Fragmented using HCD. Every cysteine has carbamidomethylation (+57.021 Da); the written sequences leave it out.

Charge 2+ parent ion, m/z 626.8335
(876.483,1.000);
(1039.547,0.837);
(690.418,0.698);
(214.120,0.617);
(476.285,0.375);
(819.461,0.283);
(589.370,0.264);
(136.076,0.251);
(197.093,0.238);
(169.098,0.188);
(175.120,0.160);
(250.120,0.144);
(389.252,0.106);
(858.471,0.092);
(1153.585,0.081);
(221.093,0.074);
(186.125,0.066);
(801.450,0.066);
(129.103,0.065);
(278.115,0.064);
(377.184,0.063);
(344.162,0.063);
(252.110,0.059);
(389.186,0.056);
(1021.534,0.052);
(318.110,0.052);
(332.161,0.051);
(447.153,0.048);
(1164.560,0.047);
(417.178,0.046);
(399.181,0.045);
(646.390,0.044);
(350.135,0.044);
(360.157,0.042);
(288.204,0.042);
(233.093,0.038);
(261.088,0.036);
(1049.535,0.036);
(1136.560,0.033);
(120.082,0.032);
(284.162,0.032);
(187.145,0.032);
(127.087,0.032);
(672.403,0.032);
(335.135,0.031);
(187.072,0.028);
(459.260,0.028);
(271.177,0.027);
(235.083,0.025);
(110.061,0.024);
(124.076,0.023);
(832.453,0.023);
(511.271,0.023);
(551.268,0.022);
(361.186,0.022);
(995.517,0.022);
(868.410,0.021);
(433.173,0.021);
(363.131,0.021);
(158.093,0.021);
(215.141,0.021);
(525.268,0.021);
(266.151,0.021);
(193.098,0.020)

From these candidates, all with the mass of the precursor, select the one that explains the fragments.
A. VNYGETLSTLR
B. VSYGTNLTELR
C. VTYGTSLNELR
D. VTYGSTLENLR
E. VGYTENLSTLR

A, i.e. VNYGETLSTLR.

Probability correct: 99%
Assignments:
136.08 imm Y
158.09 y1-NH3
175.12 y1
186.13 a2
187.07 internal GE
187.15 internal TL-CO
193.10 internal YG-CO
197.09 b2-NH3
214.12 b2
215.14 internal TL
221.09 internal YG
250.12 internal NY-CO
271.18 y2-NH3
278.12 internal NY
288.20 y2
335.14 internal NYG
350.14 internal YGE
360.16 b3-NH3
377.18 b3
389.25 y3
417.18 b4-NH3
459.26 y4-NH3
476.29 y4
511.27 y9-H2O++
589.37 y5
672.40 y6-H2O
690.42 y6
801.45 y7-H2O
819.46 y7
858.47 y8-H2O
876.48 y8
1021.53 y9-H2O
1039.55 y9
1136.56 y10-NH3
1153.59 y10